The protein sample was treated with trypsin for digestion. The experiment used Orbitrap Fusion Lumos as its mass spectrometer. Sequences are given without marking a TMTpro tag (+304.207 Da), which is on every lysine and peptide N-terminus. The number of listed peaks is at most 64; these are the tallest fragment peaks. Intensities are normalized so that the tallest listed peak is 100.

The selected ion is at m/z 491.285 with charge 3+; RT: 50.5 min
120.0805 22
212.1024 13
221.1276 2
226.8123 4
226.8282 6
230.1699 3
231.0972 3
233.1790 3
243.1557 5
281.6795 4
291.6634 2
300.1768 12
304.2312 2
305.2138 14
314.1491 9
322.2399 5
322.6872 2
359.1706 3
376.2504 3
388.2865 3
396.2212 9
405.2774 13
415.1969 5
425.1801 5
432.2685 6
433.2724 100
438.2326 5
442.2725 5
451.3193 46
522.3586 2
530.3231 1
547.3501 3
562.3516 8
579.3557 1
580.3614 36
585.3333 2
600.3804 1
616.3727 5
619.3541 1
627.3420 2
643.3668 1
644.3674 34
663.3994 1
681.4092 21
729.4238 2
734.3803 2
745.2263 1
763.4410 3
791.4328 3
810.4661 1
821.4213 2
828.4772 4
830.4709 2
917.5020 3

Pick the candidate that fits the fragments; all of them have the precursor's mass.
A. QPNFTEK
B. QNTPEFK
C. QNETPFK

(A)

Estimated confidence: 99%
Peaks accounted for: imm(F) (120.08), internal PN (212.10), internal TE (231.10), y2-H2O^2+ (281.68), cleaved tag (305.21), internal PNF (359.17), a1 (405.28), b1 (433.27), y1 (451.32), b2 (530.32), y2-H2O (562.35), y2 (580.36), a3 (616.37), b3-NH3 (627.34), b3 (644.37), y3-H2O (663.40), y3 (681.41), a4 (763.44), b4 (791.43), y4-H2O (810.47), y4 (828.48)
Likely interfering peptide: HLSTEIIQAR (3+, m/z 491.29): y5 (600.38), y6 (729.42), y7 (830.47), y8 (917.50)